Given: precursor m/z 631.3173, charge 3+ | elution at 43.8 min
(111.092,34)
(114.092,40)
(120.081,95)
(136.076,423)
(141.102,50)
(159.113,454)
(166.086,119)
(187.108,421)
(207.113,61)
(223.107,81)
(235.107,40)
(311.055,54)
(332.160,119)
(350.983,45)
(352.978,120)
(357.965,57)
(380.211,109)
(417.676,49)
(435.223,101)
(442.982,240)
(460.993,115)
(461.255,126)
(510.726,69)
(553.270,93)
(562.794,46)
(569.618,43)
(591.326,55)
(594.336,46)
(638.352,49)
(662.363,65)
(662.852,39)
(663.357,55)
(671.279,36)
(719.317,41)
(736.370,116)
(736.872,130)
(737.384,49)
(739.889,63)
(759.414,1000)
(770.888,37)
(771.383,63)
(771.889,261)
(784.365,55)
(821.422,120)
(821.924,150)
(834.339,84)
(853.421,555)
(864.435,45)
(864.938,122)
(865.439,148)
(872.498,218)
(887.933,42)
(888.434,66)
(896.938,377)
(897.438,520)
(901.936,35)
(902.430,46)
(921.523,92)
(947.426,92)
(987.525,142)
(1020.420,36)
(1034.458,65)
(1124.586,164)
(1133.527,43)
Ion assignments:
ion	m/z
y7	759.414
y15^2	853.421
y16^2+i	897.438
a2	159.113
immonium Y	136.076
b2	187.108
y16^2	896.938
y14^2	771.889
y8	872.498
y10	1124.586
y15-CH4SO^2+i	821.924
y16-CH4SO^2+i	865.439
y9	987.525
y13^2+i	736.872
y16-CH4SO^2	864.938
y15-CH4SO^2	821.422
y1	166.086
b3-H2O	332.160
y13^2	736.370
y7^2	380.211
y4	435.223
immonium F	120.081
b9^2	510.726
y16-H2O^2+i	888.434
y6	662.363
y14-CH4SO^2	739.889
internal-YA-CO	207.113
y12^2+i	663.357
y5	591.326
internal-PARPTA	594.336
y10^2	562.794
b10	1133.527
y16-H2O^2	887.933
internal-YA	235.107
y12^2	662.852
First choice: VSYAM(ox)SLHDLPARPTAF (confidence 99%)
PTMs: oxidation on M5
Molecular formula: C85H130N22O25S
Calculated mass: 1890.9298 Da
Precursor error: +0.1 ppm
Cleavages seen: 13 of 16
Precursor neutral mass: 1890.930 Da

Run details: The material is from Homo sapiens. Fragmentation mode: HCD.